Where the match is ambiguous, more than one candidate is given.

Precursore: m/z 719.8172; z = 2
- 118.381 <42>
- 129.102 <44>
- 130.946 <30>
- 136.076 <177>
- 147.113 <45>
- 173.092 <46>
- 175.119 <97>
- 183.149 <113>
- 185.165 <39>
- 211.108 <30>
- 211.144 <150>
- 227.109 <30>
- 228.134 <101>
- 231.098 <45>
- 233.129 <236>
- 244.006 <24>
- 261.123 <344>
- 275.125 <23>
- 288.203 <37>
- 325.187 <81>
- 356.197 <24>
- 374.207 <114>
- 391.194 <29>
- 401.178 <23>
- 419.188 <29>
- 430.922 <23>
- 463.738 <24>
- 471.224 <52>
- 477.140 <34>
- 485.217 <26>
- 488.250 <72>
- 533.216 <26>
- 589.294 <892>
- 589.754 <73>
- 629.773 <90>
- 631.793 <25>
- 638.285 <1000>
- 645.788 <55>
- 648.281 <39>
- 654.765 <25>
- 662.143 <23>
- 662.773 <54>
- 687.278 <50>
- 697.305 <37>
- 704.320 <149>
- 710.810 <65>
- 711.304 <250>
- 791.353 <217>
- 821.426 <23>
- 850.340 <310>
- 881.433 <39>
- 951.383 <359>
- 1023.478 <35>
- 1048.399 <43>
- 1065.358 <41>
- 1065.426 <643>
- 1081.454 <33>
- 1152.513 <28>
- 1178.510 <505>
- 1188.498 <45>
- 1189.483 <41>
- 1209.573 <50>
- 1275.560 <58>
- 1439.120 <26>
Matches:
1. YPLNC[Carbamidomethyl]SDPTSER, probability 99%
Molecular formula: C59H91N17O23S
Calculated mass: 1437.6194 Da
Precursor mass error: +0.3 ppm
Explained intensity: 85%
Bonds covered: 9 of 11
Measured neutral mass: 1437.620 Da
Residues whose order the peaks leave open: P8-T9, S10-E11
Fragment ions:
  638.29 y11^2
  589.29 y5
  1065.43 y9
  1178.51 y10
  951.38 y8
  261.12 b2
  850.34 b7
  711.30 prec-NH3^2
  233.13 a2
  791.35 y7
  136.08 imm Y
  211.14 int(PL)
  704.32 y6
  374.21 b3
  183.15 int(PL-CO)
  228.13 int(LN)
  175.12 y1
  629.77 y11-NH3^2
  325.19 int(PLN)
  589.75 y10^2
  488.25 b4
  710.81 prec-H2O^2
  1275.56 y11
  471.22 b4-NH3
  687.28 int(PLNC[Carbamidomethyl]SD)
  1048.40 y9-NH3
  648.28 b5
  477.14 int(NC[Carbamidomethyl]SD)
  391.19 y3
  533.22 y9^2
  485.22 int(PLNC[Carbamidomethyl])
  356.20 b3-H2O

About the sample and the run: Organism(s): Homo sapiens. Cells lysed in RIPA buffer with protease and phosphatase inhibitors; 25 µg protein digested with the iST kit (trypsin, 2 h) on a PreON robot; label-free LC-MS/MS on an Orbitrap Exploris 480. The sample: material: PBMC-derived macrophages; treatment: untreated; time: 48 h; medium: RPMI-1640 with 5% human serum and M-CSF. Enzyme used for proteolysis: trypsin. The instrument in this experiment was Orbitrap Exploris 480; ions were fragmented by HCD.